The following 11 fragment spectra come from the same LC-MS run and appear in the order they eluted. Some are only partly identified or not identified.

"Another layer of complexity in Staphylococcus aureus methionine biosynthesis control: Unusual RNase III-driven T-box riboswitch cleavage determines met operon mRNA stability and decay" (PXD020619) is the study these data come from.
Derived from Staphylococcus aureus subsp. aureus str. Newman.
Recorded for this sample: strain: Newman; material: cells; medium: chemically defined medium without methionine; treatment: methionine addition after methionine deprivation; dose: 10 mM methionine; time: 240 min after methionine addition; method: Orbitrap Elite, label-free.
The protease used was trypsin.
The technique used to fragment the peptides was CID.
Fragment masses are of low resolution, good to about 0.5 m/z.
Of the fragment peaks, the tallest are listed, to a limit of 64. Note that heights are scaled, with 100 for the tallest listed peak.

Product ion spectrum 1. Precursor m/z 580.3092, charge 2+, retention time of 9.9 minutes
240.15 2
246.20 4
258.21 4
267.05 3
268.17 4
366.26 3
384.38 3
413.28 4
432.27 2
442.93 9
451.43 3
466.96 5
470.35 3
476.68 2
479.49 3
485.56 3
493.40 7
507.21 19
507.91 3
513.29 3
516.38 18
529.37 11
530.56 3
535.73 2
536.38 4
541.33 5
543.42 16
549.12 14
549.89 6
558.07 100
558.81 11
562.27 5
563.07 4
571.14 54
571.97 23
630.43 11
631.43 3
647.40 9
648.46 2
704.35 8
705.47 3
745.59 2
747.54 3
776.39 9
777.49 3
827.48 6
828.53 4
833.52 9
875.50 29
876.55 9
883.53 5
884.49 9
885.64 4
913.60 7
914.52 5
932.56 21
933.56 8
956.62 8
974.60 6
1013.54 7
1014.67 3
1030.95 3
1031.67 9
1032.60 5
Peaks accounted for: nothing assigned
Sequences that fit: unidentified
Precursor neutral mass: 1158.604 Da

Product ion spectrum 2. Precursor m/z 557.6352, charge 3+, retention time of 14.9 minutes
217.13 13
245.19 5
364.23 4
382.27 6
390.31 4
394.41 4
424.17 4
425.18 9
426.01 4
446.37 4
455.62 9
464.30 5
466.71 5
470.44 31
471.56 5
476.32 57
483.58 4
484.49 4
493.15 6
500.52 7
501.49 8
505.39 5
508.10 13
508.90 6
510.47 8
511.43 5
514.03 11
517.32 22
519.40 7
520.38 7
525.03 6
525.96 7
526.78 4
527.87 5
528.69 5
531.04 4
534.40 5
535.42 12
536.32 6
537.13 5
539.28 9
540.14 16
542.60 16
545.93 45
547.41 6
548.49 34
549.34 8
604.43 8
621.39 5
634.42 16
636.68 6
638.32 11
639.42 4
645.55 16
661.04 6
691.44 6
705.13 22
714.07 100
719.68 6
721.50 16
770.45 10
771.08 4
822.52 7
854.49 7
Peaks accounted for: 217.13 a2 or y2-NH3; 245.19 b2; 364.23 b3-H2O; 382.27 b3; 425.18 b7 2+; 446.37 y4; 514.03 y14 3+; 517.32 y10 2+; 539.28 a4; 547.41 y5; 634.42 y6; 638.32 b5; 639.42 b5 iso1; 645.55 y12 2+; 705.13 y13-H2O 2+; 714.07 y13 2+; 721.50 y7; 770.45 y14 2+; 822.52 y8
Sequences that fit: {"MIHK(cam)APNTSSTIVSK": "likely, 65%"}
Precursor neutral mass: 1669.884 Da

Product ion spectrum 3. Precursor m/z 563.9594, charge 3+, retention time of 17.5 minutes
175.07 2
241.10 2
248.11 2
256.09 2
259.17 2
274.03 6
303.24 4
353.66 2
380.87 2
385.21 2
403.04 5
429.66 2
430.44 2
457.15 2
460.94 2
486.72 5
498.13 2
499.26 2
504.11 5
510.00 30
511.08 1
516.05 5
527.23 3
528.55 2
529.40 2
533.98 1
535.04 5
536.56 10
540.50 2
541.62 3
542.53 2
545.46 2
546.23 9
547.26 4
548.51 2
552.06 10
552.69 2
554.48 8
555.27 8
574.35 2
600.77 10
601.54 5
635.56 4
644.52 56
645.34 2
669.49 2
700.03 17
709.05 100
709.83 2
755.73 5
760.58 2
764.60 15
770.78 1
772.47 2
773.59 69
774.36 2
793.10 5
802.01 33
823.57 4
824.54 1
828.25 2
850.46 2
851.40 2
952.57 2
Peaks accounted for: 256.09 b3-H2O; 274.03 b3; 380.87 y6 2+; 385.21 b4-H2O; 403.04 b4; 430.44 y7 2+; 486.72 y8 2+; 536.56 y9 2+; 600.77 y10 2+; 644.52 y11 2+; 700.03 y12-H2O 2+; 709.05 y12 2+; 760.58 y6; 764.60 y13-H2O 2+; 773.59 y13 2+; 802.01 y14 2+
Sequences that fit: {"SGEESEVLVADKNK(cam)K": "unlikely, 30%", "SGEESEVLVADK(cam)NKK": "unlikely, 25%", "SGEESEVLVAD(cam)KNKK": "unlikely, 15%"}
Precursor neutral mass: 1688.856 Da

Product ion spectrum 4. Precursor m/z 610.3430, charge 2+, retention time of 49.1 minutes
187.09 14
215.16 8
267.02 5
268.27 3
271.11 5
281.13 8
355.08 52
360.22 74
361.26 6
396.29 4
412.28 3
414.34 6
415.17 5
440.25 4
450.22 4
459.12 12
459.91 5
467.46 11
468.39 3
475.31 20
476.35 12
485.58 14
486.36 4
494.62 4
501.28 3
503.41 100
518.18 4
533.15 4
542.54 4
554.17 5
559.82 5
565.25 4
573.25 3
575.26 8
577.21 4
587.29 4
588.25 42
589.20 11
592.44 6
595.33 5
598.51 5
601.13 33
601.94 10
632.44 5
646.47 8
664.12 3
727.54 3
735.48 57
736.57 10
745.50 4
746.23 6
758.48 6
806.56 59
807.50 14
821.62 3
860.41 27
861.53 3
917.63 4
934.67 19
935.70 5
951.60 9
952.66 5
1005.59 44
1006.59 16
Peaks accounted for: 187.09 a2; 215.16 b2; 268.27 b3-H2O; 360.22 y2; 361.26 y2 iso1; 396.29 b4-H2O; 414.34 b4; 475.31 y3; 503.41 y8 2+; 588.25 y4; 589.20 y4 iso1; 601.13 precursor-H2O 2+; 632.44 b6; 727.54 b7-H2O; 735.48 y5; 736.57 y5 iso1; 745.50 b7; 806.56 y6; 807.50 y6 iso1; 860.41 b8; 861.53 b8 iso1; 917.63 y7-NH3; 934.67 y7; 935.70 y7 iso1; 1005.59 y8; 1006.59 y8 iso1
Sequences that fit: {"TIAQAFLDK(cam)R": "likely, 75%"}
Precursor neutral mass: 1218.671 Da

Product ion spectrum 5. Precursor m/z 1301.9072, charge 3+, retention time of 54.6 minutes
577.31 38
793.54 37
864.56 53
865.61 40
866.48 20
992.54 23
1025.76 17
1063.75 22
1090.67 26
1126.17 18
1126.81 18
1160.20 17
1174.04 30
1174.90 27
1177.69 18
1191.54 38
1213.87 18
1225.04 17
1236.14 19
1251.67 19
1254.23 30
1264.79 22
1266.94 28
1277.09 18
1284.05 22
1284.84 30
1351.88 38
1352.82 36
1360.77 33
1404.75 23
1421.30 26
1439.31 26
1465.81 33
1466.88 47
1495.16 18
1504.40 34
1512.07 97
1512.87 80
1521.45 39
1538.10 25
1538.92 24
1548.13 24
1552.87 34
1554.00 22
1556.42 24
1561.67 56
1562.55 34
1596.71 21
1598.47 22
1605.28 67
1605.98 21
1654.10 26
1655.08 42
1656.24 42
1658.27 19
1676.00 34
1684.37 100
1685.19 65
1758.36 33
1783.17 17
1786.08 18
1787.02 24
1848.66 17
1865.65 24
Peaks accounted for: 577.31 y5; 793.54 y7; 864.56 y8; 992.54 y9; 1063.75 y10; 1126.17 b23 2+; 1174.04 y22 2+; 1177.69 y11; 1191.54 y35 3+; 1225.04 y36 3+ or y23 2+; 1254.23 y37 3+; 1264.79 y12; 1277.09 b26 2+; 1351.88 y13; 1352.82 y13 iso1; 1404.75 y27 2+; 1421.30 b29 2+; 1465.81 y14; 1512.07 y29 2+ or b31-H2O 2+; 1552.87 y15; 1554.00 y15 iso1; 1556.42 b32 2+; 1561.67 y30 2+; 1605.28 y31 2+; 1684.37 y33 2+; 1865.65 b38 2+
Sequences that fit: {"SGSTGFGTSVNTSSN(deam)ATSKDESFTSNSSNAQATDSVSER": "possible, 45%", "SGSTGFGTSVN(deam)TSSNATSKDESFTSNSSNAQATDSVSER": "unlikely, 25%", "SGSTGFGTSVNTSSNATSKDESFTSN(deam)SSNAQATDSVSER": "unlikely, 10%"}
Precursor neutral mass: 3902.700 Da

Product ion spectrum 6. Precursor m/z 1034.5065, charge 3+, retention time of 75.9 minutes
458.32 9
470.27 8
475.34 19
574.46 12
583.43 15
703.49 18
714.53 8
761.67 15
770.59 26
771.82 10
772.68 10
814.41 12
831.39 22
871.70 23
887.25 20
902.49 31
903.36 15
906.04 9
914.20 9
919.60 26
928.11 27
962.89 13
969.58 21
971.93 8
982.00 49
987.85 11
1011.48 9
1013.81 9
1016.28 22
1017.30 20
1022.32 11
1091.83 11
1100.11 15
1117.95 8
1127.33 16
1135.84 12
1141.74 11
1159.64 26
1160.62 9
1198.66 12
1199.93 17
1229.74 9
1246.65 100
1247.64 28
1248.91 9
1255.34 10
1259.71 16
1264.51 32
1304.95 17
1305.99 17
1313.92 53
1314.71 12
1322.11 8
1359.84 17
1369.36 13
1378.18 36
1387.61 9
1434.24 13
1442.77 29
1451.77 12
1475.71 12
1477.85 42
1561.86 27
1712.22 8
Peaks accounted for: 458.32 y4-NH3; 470.27 b5; 475.34 y4; 574.46 y5; 583.43 b6; 703.49 y6; 714.53 b14 2+; 814.41 b16 2+ or y7-NH3; 831.39 y7; 902.49 y8; 903.36 y8 iso1; 919.60 b18-H2O 2+ or y26-H2O 3+; 969.58 b9; 971.93 b19 2+; 1091.83 b21-H2O 2+; 1127.33 b22-H2O 2+; 1159.64 y10; 1160.62 y10 iso1; 1198.66 b12; 1246.65 y11; 1247.64 y11 iso1; 1264.51 b24 2+; 1313.92 b25 2+; 1359.84 y12; 1369.36 b26-H2O 2+; 1378.18 b26 2+; 1387.61 y26 2+; 1442.77 b27 2+ or y27-H2O 2+; 1451.77 y27 2+; 1561.86 y14
Sequences that fit: {"AQQAAIKEEASANN(deam)LSDISQEAQEVQEAK": "possible, 55%", "AQQAAIKEEASAN(deam)NLSDISQEAQEVQEAK": "possible, 40%"}
From protein: Uncharacterized protein (NWMN_1631, A0A0H3KH29)
Precursor neutral mass: 3100.498 Da

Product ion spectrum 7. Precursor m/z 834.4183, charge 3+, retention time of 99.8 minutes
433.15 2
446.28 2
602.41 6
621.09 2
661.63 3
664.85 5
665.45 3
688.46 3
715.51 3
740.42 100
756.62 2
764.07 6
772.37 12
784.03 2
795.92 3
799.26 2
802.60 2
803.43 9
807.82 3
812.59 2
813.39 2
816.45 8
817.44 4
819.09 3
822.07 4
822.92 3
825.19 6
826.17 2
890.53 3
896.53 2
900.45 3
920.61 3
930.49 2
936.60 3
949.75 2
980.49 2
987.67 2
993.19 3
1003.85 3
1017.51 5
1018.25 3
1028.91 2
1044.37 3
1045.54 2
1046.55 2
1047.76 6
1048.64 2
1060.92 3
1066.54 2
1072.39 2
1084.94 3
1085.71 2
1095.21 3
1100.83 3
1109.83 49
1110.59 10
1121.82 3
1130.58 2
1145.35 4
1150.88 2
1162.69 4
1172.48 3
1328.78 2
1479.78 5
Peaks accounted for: 664.85 y12 2+; 688.46 y6; 740.42 y20 3+; 803.43 y7; 822.07 y15 2+; 1060.92 y19 2+; 1109.83 y20 2+; 1145.35 y21 2+; 1172.48 b11; 1328.78 y12
Sequences that fit: {"NPAPDFSEKGEPGEELDVSLELK selected as M+1": "probable, 85%", "N(deam)PAPDFSEKGEPGEELDVSLELK": "unlikely, 5%"}
Calculated monoisotopic mass: 2499.2017 Da
From protein: GTPase Obg (obg, A6QHI6)
Precursor neutral mass: 2500.233 Da (M+1 peak)

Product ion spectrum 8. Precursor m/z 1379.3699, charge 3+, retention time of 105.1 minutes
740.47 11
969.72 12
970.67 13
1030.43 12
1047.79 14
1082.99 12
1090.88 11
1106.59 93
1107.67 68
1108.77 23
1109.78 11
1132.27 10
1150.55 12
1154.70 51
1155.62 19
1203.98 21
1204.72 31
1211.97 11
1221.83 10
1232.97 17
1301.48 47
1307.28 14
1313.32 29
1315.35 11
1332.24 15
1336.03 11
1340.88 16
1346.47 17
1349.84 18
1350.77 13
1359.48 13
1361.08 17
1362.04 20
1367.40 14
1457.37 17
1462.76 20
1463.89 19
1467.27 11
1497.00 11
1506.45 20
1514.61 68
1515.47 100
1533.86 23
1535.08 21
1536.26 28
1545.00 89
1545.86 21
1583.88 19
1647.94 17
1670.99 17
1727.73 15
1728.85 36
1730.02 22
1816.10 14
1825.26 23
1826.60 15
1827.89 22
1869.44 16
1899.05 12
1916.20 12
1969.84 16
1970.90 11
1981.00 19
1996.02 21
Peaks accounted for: 969.72 y7; 1030.43 y28 3+; 1047.79 y17 2+; 1106.59 y8; 1107.67 y8 iso1; 1203.98 b24 2+; 1221.83 y9; 1457.37 b29 2+; 1514.61 b30 2+; 1545.00 y28 2+; 1728.85 y14; 1730.02 y14 iso1; 1825.26 y33 2+; 1827.89 y15; 1899.05 b19
Sequences that fit: {"VVSLSPANYDRPSVAGTAIAAHEVGHAIQ(deam)DHQGYWFLR selected as M+2": "unlikely, 35%", "VVSLSPANYDRPSVAGTAIAAHEVGHAIQDHQGYWFLR selected as M+3": "unlikely, 30%", "VVSLSPAN(deam)YDRPSVAGTAIAAHEVGHAIQDHQGYWFLR selected as M+2": "unlikely, 15%"}
From protein: Zinc metallopeptidase (NWMN_1371, A0A0H3K868)
Precursor neutral mass: 4135.088 Da (M+2 peak)

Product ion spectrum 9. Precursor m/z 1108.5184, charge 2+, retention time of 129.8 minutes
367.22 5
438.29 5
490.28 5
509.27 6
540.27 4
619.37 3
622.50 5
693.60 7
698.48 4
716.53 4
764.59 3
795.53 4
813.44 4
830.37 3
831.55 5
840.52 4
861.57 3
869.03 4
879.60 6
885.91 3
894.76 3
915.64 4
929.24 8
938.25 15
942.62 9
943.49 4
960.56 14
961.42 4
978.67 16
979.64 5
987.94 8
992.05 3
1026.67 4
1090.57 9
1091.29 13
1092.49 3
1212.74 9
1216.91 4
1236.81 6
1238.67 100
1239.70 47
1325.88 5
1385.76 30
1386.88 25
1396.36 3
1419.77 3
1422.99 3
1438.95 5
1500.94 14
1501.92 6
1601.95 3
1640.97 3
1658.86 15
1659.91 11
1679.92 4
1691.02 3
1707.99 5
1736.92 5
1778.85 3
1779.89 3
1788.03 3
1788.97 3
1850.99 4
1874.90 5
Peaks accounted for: nothing assigned
Sequences that fit: unknown
Precursor neutral mass: 2215.022 Da

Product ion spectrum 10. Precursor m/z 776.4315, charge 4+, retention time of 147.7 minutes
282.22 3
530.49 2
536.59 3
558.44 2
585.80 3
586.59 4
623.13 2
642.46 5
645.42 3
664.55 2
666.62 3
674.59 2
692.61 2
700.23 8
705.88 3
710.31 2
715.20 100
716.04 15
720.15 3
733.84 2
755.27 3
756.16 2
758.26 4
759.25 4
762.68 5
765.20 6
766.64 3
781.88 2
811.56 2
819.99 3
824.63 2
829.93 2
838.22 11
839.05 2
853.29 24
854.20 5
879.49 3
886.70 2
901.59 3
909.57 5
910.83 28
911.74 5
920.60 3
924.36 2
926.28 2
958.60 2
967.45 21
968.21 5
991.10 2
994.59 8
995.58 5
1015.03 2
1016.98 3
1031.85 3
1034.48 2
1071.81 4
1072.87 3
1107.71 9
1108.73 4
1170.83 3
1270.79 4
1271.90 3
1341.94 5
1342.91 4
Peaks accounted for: 282.22 b3-H2O; 715.20 y13 2+; 838.22 b15 2+; 853.29 y15 2+; 886.70 b16 2+; 910.83 y16 2+; 967.45 y17 2+; 1034.48 y9
Sequences that fit: {"NKGVQ(deam)LMLDAVIDYLPSPLDVKPIIGHR": "possible, 45%", "N(deam)KGVQLMLDAVIDYLPSPLDVKPIIGHR": "unlikely, 35%"}
Precursor neutral mass: 3101.697 Da

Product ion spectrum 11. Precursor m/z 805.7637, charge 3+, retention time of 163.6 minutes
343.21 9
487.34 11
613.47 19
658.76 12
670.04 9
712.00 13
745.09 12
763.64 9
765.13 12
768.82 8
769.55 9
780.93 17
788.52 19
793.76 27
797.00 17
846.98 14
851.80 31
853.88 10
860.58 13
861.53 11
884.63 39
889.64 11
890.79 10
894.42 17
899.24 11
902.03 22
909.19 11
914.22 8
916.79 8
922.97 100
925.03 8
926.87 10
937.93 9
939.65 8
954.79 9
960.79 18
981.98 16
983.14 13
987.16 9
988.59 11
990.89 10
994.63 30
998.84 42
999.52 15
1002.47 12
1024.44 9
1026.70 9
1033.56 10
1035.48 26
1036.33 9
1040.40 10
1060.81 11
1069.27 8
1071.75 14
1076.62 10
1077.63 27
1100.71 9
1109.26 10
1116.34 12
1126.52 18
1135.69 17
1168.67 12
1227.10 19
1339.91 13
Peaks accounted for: 613.47 b13 2+; 670.04 b14 2+; 745.09 y14 2+; 894.42 y17 2+; 994.63 y19 2+; 999.52 b20 2+; 1040.40 b11; 1077.63 y10; 1116.34 y22 2+
Sequences that fit: {"LAGEGTVVTVLNAISEQDAQ(deam)ASIK": "unlikely, 35%", "LAGEGTVVTVLNAISEQ(deam)DAQASIK": "unlikely, 20%", "LAGEGTVVTVLNAISEQDAQASIK selected as M+1": "unlikely, 15%", "LAGEGTVVTVLN(deam)AISEQDAQASIK": "unlikely, 5%"}
Precursor neutral mass: 2414.269 Da